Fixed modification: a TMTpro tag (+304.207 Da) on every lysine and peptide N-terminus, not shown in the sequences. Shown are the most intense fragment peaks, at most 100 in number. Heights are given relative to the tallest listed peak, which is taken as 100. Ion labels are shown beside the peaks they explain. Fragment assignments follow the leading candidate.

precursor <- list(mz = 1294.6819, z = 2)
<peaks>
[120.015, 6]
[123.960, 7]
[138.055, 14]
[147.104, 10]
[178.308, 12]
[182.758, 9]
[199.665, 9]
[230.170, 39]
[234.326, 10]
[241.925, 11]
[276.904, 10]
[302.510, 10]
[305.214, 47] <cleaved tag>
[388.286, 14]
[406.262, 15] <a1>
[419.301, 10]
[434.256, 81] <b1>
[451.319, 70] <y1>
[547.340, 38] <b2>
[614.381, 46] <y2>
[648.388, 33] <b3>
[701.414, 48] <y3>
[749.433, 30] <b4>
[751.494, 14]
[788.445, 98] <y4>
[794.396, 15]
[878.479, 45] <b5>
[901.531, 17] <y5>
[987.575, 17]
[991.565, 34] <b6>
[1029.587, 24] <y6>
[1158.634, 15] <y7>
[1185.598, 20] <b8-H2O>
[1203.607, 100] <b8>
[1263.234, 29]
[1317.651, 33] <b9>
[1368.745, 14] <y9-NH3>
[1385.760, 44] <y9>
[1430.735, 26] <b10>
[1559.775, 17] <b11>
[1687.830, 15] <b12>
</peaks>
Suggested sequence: ELTTEIDN(-nh3)NIEQISSYK
Estimated probability: 65%
Alternative assignments: something unlisted (35%)
Measured neutral mass: 2587.349 Da

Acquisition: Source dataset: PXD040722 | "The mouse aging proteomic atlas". The biological material was derived from Mus musculus. Experimental condition: strain: C57BL/6J; genotype: wild type; mixed in run: ages 6, 15, 24 and 30 months. For digestion, trypsin was used. The peptides were measured on Orbitrap Fusion Lumos.